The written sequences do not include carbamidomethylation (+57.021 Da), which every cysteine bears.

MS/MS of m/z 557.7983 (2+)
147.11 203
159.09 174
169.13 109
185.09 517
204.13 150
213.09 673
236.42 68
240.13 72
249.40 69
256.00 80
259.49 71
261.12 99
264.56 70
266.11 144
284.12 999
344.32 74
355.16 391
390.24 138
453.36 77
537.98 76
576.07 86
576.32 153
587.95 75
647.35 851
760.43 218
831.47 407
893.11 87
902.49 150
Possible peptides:
#1 DPAAIAWGSVK	0.99
Modified residues: none; Chemical formula: C51H79N13O15; Calculated monoisotopic mass: 1113.5819 Da; Precursor error: +0.2 ppm; Share of listed intensity explained: 79%; Cleavages seen: 7 of 10; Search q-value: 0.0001; Observed mass: 1113.582 Da; Stretches of unproven order: D1-P2, G8-V10
Annotation:
147.11: y1+
390.24: y4+
576.32: y5+
647.35: y6+
760.43: y7+
831.47: y8+
213.09: b2+
284.12: b3+
355.16: b4+
266.11: b3-H2O+
185.09: a2+
240.13: internal-PAA
159.09: imm. W

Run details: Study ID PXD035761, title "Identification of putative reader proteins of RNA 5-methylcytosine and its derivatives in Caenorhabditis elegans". Biological source: Caenorhabditis elegans. Sample conditions: material: whole worm lysate, RNA bait pulldown; time: gravid adult; medium: NGM plates with E. coli HB101. Digestion of the proteins employed trypsin. Recorded on Q Exactive. The peak lists were processed by MaxQuant, which moves fragments of known charge to their 1+ m/z.